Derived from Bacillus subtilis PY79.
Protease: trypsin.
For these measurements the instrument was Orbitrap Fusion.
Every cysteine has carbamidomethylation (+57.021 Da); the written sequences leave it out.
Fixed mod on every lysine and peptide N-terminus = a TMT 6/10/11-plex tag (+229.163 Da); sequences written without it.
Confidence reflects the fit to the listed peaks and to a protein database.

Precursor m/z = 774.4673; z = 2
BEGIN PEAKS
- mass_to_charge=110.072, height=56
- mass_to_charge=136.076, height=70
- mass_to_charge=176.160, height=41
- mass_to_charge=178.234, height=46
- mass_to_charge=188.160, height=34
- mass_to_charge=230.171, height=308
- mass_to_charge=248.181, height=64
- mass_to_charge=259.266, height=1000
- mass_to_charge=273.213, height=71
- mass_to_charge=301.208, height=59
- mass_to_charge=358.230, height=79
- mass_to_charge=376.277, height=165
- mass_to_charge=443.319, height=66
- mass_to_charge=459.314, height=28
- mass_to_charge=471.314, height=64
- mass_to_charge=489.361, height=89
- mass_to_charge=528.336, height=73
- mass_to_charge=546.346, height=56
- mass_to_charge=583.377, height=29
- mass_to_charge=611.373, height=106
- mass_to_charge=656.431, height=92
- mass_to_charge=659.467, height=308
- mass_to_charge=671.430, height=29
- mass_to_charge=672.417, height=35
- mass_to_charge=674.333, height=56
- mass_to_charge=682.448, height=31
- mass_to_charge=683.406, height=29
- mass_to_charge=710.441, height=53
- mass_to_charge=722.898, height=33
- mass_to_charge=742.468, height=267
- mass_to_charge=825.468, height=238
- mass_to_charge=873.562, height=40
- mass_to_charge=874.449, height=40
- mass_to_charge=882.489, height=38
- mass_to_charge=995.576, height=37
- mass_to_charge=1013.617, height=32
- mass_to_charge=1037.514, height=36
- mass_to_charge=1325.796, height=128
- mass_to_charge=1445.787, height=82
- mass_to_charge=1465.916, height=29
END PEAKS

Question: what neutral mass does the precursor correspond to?
1546.920 Da, i.e. (m/z − 1.00728) × 2.

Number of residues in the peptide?
11 residues long.

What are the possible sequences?
AGLGM[Oxidation]VDGILK [99%]

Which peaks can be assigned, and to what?
230.17 -> whole tag, 273.21 -> a1, 301.21 -> b1, 358.23 -> b2, 376.28 -> y1, 443.32 -> a3, 471.31 -> b3, 489.36 -> y2, 528.34 -> b4, 611.37 -> b5-CH4SO, 659.47 -> y4, 710.44 -> b6-CH4SO, 742.47 -> prec-CH4SO++, 825.47 -> b7-CH4SO, 873.56 -> y6, 882.49 -> b8-CH4SO, 995.58 -> b9-CH4SO, 1013.62 -> y8-CH4SO

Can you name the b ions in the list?
b1, b2, b3 and b4.

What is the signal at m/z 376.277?
You are looking at y1 at m/z 376.277, which corresponds to the last residue (K), charge 1+.

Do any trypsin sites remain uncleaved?
No missed cleavages.